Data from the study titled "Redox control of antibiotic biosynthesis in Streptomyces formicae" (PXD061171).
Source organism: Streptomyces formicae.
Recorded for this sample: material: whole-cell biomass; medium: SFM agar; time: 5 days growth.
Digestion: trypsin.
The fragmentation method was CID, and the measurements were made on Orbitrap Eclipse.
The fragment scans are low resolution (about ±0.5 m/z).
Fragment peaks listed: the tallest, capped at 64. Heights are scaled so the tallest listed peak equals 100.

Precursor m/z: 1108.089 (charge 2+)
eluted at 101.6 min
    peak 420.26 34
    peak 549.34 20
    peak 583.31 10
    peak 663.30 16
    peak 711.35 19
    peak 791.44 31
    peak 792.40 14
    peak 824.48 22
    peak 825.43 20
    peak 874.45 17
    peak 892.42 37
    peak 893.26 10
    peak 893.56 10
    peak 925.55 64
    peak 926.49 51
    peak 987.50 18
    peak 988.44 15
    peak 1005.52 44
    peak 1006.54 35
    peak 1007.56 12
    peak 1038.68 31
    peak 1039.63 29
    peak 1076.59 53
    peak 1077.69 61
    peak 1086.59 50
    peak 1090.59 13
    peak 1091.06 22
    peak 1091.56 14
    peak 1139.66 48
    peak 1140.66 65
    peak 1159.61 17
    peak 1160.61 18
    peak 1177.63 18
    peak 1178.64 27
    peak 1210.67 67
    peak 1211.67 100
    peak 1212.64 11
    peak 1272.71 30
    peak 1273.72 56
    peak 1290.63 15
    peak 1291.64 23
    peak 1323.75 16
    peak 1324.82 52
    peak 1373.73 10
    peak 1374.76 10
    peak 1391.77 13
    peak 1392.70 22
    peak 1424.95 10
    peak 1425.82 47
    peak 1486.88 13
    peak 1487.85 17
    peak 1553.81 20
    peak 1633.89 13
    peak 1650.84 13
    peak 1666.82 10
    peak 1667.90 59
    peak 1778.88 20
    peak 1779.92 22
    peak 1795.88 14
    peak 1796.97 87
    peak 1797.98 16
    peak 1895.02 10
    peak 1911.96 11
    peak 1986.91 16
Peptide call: (+304.21)-DENQTLATITLQNFFR
Probability correct: 98%
Not ruled out: none in contention
Modifications: a TMTpro tag on the N-terminus | Calculated monoisotopic mass: 2214.1605 Da | Intensity explained: 50% | From protein: Protein translocase subunit SecA (secA, A0A291Q9L4) | Location: 359-374 | Organism: Streptomyces formicae
Ion assignments: b1 420.26; b2 549.34; y4 583.31; b3 663.30; y5 711.35; b4 791.44; b4 13C 792.40; y6 824.48; b5-H2O 874.45; b5 892.42; b5 13C 893.26; y7 925.55; b6-H2O 987.50; b6 1005.52; b6 13C 1006.54; y8 1038.68; b7 1076.59; y9 1139.66; b8-H2O 1159.61; b8-NH3 1160.61; b8 1177.63; y10 1210.67; b9-H2O 1272.71; b9-NH3 1273.72; b9 1290.63; y11 1323.75; b10-H2O 1373.73; b10-NH3 1374.76; b10 1391.77; y12 1424.95; b11-H2O 1486.88; b11-NH3 1487.85; y14 1666.82; y15-NH3 1778.88; y15-NH3 13C 1779.92; y15 1795.88